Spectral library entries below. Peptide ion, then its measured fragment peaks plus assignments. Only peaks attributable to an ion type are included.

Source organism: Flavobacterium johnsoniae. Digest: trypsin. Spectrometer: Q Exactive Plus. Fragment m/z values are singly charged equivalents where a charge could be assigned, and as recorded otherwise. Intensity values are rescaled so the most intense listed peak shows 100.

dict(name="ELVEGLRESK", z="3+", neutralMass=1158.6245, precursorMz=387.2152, mz=[84.045,84.081,86.097,102.055,129.102,130.086,147.113,185.164,201.123,213.160,215.139,225.123,229.118,234.144,456.254,689.395,800.425,818.435,917.503], intensity=[20,46,79,16,51,24,32,20,31,10,20,8,12,24,8,100,84,100,58], label=["imm E-H2O","imm K-NH3","imm L/I","a1","y1-H2O","y1-NH3","y1","int(LV-CO)","int(VE-CO)","int(LV)","a2","b2-H2O","int(VE)","y2","int(EGLR)","y6","y7-H2O","y7","y8"])
Assignment confidence: high

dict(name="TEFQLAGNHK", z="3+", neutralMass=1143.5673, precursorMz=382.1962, mz=[84.045,84.081,86.097,101.071,101.108,110.072,120.081,129.102,130.086,147.113,203.103,231.096,276.133,284.171,309.128,375.701,380.168,455.239,509.245,526.274,639.359], intensity=[7,19,20,3,3,4,19,32,25,100,10,7,7,4,2,2,2,5,2,9,5], label=["imm E-H2O","imm K-NH3","imm L/I","imm Q","imm K","imm H","imm F","y1-H2O","y1-NH3","y1","a2","b2","int(FQ)","y2","int(GNH)","y7-NH3^2+","int(AGNH)","y4","y5-NH3","y5","y6"])
Assignment confidence: high

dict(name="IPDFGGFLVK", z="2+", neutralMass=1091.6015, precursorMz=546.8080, mz=[84.081,86.097,120.081,129.102,130.086,147.113,183.149,185.092,213.087,246.179,359.261,360.156,375.202,563.353,620.376,706.357,734.352,767.445,882.469,979.524], intensity=[10,100,19,14,11,25,9,14,33,7,3,4,4,3,14,7,7,46,52,92], label=["imm K-NH3","imm L/I","imm F","y1-H2O","y1-NH3","y1","a2","int(PD-CO)","int(PD)","y2","y3","int(PDF)","int(GGFL)","y5","y6","a7","b7","y7","y8","y9"])
Assignment confidence: high

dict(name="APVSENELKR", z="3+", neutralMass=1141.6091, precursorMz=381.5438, mz=[84.045,84.081,86.097,102.055,141.102,169.097,175.119,303.213,659.386,875.457,974.529,1071.576], intensity=[7,31,38,9,20,5,21,7,9,100,37,38], label=["imm E-H2O","imm K-NH3","imm L/I","imm E","a2","b2","y1","y2","y5","y7","y8","y9"])
Assignment confidence: high

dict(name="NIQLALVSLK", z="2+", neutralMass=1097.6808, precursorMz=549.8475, mz=[84.045,84.081,86.097,87.056,101.071,129.102,130.086,147.113,200.139,228.134,242.148,347.229,356.191,427.278,446.297,559.382,630.419,743.510,854.532,871.557], intensity=[12,20,96,5,11,16,4,20,100,16,6,11,6,11,10,6,11,23,18,39], label=["imm Q-NH3","imm K-NH3","imm L/I","a1","imm Q","y1-H2O","y1-NH3","y1","a2","b2","int(IQ)","y3","b3","y8-H2O^2+","y4","y5","y6","y7","y8-NH3","y8"])
Assignment confidence: high